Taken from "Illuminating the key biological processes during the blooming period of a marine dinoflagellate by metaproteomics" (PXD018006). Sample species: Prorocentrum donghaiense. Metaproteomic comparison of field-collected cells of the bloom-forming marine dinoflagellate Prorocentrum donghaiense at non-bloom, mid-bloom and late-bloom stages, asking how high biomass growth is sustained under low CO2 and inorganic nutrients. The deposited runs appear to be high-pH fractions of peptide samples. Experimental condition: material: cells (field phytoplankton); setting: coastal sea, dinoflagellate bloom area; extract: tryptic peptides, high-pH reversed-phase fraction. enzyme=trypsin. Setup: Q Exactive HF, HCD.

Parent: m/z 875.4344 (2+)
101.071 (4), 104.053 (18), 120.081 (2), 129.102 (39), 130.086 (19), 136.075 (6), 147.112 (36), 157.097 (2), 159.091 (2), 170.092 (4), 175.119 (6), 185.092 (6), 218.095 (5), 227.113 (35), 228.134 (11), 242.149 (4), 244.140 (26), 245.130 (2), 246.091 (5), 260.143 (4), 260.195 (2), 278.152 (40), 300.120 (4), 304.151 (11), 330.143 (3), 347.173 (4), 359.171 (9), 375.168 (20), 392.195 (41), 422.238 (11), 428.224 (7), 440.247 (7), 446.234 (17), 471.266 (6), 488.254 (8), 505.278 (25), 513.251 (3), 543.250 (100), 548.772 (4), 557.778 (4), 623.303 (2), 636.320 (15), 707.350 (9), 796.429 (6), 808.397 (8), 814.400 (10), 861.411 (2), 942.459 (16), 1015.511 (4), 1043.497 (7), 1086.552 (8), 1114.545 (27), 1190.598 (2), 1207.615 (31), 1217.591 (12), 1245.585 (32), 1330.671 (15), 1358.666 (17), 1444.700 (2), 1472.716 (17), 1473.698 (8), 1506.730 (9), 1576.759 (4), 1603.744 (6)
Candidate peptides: {"SRPSN[Deamidated]GTLQTAMLNMK": "99%"}
Modified residues: deamidation on N5; Chemical formula: C71H124N22O25S2; Mass error: -0.4 ppm; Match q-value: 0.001; Protein: Saccharopine dehydrogenase NADP binding domain-containing protein (PCOR1329_LOCUS67281, A0ABN9WKB5); Precursor neutral mass: 1748.854 Da; Stretches of unproven order: S1-R2, P3-S4, G6-L8
Annotated peaks:
y1 147.11
y2 278.15
y3 392.20
y4 505.28
y5 636.32
y6 707.35
y7 808.40
y11 1207.62
y14 1506.73
b2 244.14
b4 428.22
b5 543.25
b8 814.40
b9 942.46
b10 1043.50
b11 1114.55
b11²⁺ 557.78
b12 1245.59
b12²⁺ 623.30
b13 1358.67
b14 1472.72
b15 1603.74
y1-H2O 129.10
y1-NH3 130.09
y2-H2O 260.14
y3-NH3 375.17
y4-NH3 488.25
y11-NH3 1190.60
b2-NH3 227.11
b10-H2O²⁺ 513.25
b11-H2O²⁺ 548.77
a10 1015.51
a11 1086.55
a12 1217.59
a13 1330.67
internal-PS-CO 157.10
internal-PS 185.09
internal-NM-CO 218.10
internal-LN 228.13
internal-LQ 242.15
internal-ML 245.13
internal-NM 246.09
internal-PSN[Deamidated] 300.12
internal-MLN 359.17
imm(Q) 101.07
imm(M) 104.05